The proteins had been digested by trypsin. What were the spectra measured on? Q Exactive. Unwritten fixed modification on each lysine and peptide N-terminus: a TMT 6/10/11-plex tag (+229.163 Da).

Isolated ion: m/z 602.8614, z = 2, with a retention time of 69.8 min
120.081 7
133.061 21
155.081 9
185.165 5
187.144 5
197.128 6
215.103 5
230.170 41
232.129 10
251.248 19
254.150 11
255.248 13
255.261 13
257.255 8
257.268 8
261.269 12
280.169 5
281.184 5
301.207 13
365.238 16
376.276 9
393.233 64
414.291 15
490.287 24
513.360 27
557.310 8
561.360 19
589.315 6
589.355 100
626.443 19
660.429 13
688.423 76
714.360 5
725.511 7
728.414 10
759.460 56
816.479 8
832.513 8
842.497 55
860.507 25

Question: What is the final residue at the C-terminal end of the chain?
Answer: Asparagine, N.

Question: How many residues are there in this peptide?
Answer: Number of residues: 9.

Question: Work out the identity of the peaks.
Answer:
133.061 y(1)
232.129 y(2)
393.233 b(1)
490.287 b(2)
589.355 b(3)
688.423 b(4)
759.460 b(5)
860.507 b(6)
215.103 y(2)-NH3
842.497 b(6)-H2O
365.238 a(1)
561.360 a(3)
660.429 a(4)
832.513 a(6)
197.128 int(PV)
230.170 cleaved tag

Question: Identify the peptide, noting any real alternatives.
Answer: YPVVATLVN
ID confidence: 99%
Other candidates: none

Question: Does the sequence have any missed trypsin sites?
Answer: It has none.